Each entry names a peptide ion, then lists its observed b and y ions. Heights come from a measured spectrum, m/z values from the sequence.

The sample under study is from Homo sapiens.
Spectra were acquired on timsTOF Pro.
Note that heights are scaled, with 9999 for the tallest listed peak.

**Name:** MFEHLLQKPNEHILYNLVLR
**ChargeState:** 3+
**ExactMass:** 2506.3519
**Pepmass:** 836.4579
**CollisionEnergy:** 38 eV
"Peak","m/z","Intensity","annotation"
"1","279.116","4323","b2"
"2","545.218","9525","b4"
"3","570.848","2027","y9++"
"4","658.302","5810","b5"
"5","740.917","5136","y12++"
"6","752.872","9999","b12++"
"7","771.386","4055","b6"
"8","777.462","8715","y6"
"9","804.965","5673","y13++"
"10","809.414","5068","b13++"
"11","865.956","4526","b14++"
"12","890.546","2771","y7"
"13","925.536","6352","y15++"
"14","982.078","5000","y16++"
"15","1003.630","4797","y8"
"16","1027.539","3176","b8"
"17","1050.607","6147","y17++"
"18","1140.689","1418","y9"
"19","1480.827","3379","y12"

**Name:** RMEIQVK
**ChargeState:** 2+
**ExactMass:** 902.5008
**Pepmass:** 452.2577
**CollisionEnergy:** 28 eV
"Peak","m/z","Intensity","annotation"
"1","374.240","6664","y3"
"2","417.191","6059","b3"
"3","530.276","4545","b4"
"4","658.334","9999","b5"
"5","747.407","1637","y6"
"6","757.403","9394","b6"

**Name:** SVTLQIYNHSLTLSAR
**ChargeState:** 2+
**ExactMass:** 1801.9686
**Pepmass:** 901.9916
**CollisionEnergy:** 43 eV
"Peak","m/z","Intensity","annotation"
"1","333.188","6586","y3"
"2","401.239","7699","b4"
"3","446.272","5317","y4"
"4","529.298","8095","b5"
"5","547.320","9047","y5"
"6","642.382","8568","b6"
"7","660.404","4841","y6"
"8","747.436","9999","y7"
"9","884.495","9442","y8"
"10","919.488","6982","b8"
"11","998.538","8730","y9"
"12","1056.547","6269","b9"
"13","1161.601","6982","y10"
"14","1274.685","4284","y11"
"15","1402.744","1825","y12"

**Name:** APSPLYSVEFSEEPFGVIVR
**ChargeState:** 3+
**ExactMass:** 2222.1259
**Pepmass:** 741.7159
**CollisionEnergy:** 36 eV
"Peak","m/z","Intensity","annotation"
"1","353.182","638","b4"
"2","387.271","812","y3"
"3","394.245","3391","y7++"
"4","466.266","2842","b5"
"5","486.340","2868","y4"
"6","543.361","4694","y5"
"7","629.329","3303","b6"
"8","690.430","3593","y6"
"9","716.361","2203","b7"
"10","754.393","1449","y13++"
"11","787.482","9999","y7"
"12","815.430","2580","b8"
"13","916.525","1710","y8"
"14","944.472","2406","b9"
"15","1045.568","2261","y9"
"16","1091.541","3217","b10"
"17","1178.573","1623","b11"
"18","1279.668","1421","y11"
"19","1307.615","1362","b12"

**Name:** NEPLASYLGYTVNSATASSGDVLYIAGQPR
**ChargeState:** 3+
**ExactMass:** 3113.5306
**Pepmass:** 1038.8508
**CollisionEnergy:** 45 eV
"Peak","m/z","Intensity","annotation"
"1","341.146","5178","b3"
"2","400.230","8580","y3"
"3","454.230","3686","b4"
"4","457.252","7306","y4"
"5","525.267","7873","b5"
"6","528.289","9999","y5"
"7","612.299","6594","b6"
"8","641.373","3545","y6"
"9","804.436","7445","y7"
"10","846.931","6950","y17++"
"11","888.446","2482","b8"
"12","917.520","709","y8"
"13","1016.589","3475","y9"
"14","1188.637","1561","y11"
"15","1209.579","3828","b11"
"16","1275.669","3191","y12"
"17","1362.701","3475","y13"
"18","1433.738","1985","y14"
"19","1580.759","3121","b15"

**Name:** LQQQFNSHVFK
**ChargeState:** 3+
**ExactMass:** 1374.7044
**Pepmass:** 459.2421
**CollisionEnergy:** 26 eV
"Peak","m/z","Intensity","annotation"
"1","242.150","9999","b2"
"2","294.181","8886","y2"
"3","370.208","8886","b3"
"4","393.250","7177","y3"
"5","439.730","9569","y7++"
"6","530.309","2392","y4"
"7","567.788","7861","y9++"
"8","617.341","5810","y5"
"9","731.383","4785","y6"
"10","878.452","2392","y7"
"11","1006.510","3759","y8"

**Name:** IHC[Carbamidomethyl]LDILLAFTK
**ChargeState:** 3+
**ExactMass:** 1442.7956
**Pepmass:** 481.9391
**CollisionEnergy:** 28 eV
"Peak","m/z","Intensity","annotation"
"1","248.160","2250","y2"
"2","251.150","3100","b2"
"3","376.692","3200","b6++"
"4","395.229","2325","y3"
"5","411.181","3625","b3"
"6","466.266","1450","y4"
"7","524.265","1975","b4"
"8","579.350","2149","y5"
"9","639.292","9999","b5"
"10","692.434","2375","y6"
"11","752.376","1700","b6"
"12","865.460","1250","b7"
"13","920.545","1975","y8"

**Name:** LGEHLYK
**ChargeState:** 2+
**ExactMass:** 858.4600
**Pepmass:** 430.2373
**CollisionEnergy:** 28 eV
"Peak","m/z","Intensity","annotation"
"1","300.155","9999","b3"
"2","310.176","5893","y2"
"3","423.260","5117","y3"
"4","437.214","6899","b4"
"5","550.298","7753","b5"
"6","746.383","2636","y6"